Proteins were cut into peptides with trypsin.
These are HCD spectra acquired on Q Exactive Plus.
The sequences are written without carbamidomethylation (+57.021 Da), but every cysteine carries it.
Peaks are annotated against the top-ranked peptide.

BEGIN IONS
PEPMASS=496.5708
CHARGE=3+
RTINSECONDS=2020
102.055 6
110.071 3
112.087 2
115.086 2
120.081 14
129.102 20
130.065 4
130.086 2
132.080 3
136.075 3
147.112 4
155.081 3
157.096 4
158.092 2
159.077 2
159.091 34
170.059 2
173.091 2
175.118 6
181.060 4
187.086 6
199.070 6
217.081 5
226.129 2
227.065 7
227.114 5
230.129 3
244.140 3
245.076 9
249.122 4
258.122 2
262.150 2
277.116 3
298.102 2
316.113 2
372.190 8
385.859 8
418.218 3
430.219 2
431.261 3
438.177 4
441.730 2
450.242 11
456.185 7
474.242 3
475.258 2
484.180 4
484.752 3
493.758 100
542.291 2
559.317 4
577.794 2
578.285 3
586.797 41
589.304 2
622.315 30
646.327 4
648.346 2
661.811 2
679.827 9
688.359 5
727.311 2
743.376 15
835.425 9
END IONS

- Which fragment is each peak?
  {"y1": 175.118, "y2": 262.150, "y5": 475.258, "y7": 589.304, "y8": 646.327, "y9": 743.376, "y9^2": 372.190, "y10^2": 450.242, "y11^2": 493.758, "y12^2": 586.797, "y13^2": 622.315, "y14^2": 679.827, "b2": 245.076, "b3": 316.113, "y1-NH3": 158.092, "y2-H2O": 244.140, "y10-NH3^2": 441.730, "y11-H2O^2": 484.752, "y12-H2O^2": 577.794, "y12-NH3^2": 578.285, "b2-H2O": 227.065, "b3-H2O": 298.102, "b4-H2O": 484.180, "b6-H2O": 727.311, "a1": 102.055, "a2": 217.081, "GV-CO internal": 129.102, "PG internal": 155.081, "GV internal": 157.096, "AW-CO internal": 230.129, "AW internal": 258.122, "WSR internal": 430.219, "R-NH3 immonium": 112.087, "W immonium": 159.091}

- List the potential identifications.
  1. EDAWSRPGGGGGVSR (confidence 0.99)